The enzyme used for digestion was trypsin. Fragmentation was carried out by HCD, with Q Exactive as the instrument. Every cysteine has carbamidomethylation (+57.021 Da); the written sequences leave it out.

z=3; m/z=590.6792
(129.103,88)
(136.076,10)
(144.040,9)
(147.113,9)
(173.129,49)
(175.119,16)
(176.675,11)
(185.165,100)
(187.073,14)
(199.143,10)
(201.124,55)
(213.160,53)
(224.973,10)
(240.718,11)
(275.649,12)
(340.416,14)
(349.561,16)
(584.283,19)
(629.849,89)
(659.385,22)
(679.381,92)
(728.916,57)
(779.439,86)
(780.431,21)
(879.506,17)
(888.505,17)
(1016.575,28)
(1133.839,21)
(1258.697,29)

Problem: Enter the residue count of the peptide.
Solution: It has 15 residues.

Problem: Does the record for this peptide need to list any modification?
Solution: The answer is no.

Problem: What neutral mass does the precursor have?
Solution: Taking the proton mass 1.00728 off the m/z and then multiplying by 3 gives 1769.016 Da.

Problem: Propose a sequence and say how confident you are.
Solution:
* VLTVVNQTQKENLRK (very strong)

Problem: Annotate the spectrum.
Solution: 185.165: a2, 679.381: y11++, 629.849: y10++, 129.103: y1-H2O, 779.439: y13++, 728.916: y12++, 201.124: TV internal, 213.160: b2, 173.129: TV-CO internal, 1258.697: y10, 1016.575: y8, 659.385: y5, 199.143: VV internal, 147.113: y1

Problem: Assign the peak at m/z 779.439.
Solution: The ion y13++ accounts for m/z 779.439: the last 13 residues (TVVNQTQKENLRK), charge 2+.